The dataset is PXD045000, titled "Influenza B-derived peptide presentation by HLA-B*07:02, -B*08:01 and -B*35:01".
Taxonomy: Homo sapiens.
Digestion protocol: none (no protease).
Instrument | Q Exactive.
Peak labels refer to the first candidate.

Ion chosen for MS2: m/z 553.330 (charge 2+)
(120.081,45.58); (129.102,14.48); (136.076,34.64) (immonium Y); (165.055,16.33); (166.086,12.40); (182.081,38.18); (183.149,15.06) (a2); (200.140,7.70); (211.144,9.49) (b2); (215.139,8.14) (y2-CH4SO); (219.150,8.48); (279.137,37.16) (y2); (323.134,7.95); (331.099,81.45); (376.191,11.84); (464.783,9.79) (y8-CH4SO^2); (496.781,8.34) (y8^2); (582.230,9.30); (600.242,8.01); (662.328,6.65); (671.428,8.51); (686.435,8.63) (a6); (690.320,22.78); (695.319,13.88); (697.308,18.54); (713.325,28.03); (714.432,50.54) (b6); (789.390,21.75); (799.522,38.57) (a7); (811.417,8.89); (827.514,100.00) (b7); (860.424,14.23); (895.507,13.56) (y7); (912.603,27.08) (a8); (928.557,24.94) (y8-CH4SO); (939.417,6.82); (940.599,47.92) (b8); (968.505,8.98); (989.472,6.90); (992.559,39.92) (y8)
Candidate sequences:
  IPLRYAILM[Oxidation] (0.98)
Modifications: oxidation on M9; Bonds covered: 5 of 8; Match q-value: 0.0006; Protein match: U8 snoRNA-decapping enzyme (NUDT16, Q96DE0); Residues: 39-47; Taxon: Homo sapiens; Measured neutral mass: 1104.645 Da; Order taken from the database: L3-A6